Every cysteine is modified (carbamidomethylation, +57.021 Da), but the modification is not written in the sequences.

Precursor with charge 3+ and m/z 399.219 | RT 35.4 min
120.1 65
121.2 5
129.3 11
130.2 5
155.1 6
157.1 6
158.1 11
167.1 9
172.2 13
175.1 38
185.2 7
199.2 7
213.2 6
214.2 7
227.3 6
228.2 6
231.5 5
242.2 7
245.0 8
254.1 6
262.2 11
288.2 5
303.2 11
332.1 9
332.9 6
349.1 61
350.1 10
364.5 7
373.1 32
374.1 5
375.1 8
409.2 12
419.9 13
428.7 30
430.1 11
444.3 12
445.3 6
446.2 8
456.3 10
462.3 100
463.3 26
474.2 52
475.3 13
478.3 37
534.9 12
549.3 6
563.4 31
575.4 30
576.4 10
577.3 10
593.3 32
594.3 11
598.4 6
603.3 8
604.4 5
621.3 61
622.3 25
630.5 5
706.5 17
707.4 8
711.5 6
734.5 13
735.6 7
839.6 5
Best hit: RTDTFILSSR [0.99]
Modified residues: none
Formula: C51H86N16O17
Bond coverage: 7 of 9
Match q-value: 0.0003
Neutral mass: 1194.635 Da
Order taken from the database: R1-D3
Fragment ions:
175.1	y1+ +R
262.2	y2+ +S
349.1	y3+ +S
462.3	y4+ +L
575.4	y5+ +I
288.2	y5++
373.1	b3+ +RTD
474.2	b4+ +T
621.3	b5+ +F
734.5	b6+ +I
157.1	y1-H2O+
158.1	y1-NH3+
332.1	y3-NH3+
444.3	y4-H2O+
456.3	b4-H2O+
446.2	a4+
120.1	immonium F
350.1	y3+ iso1
374.1	b3+ iso1
463.3	y4+ iso1
475.3	b4+ iso1
576.4	y5+ iso1
622.3	b5+ iso1
735.6	b6+ iso1

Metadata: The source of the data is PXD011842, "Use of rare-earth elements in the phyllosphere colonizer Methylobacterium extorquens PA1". Biological source: Methylorubrum extorquens PA1. Sample conditions: strain: PA1; material: bacterial cells. Digestion of the proteins employed trypsin. MS2 spectra: HCD, acquired on Orbitrap Fusion. Fragments were measured at unit resolution, so match them within 0.5 m/z.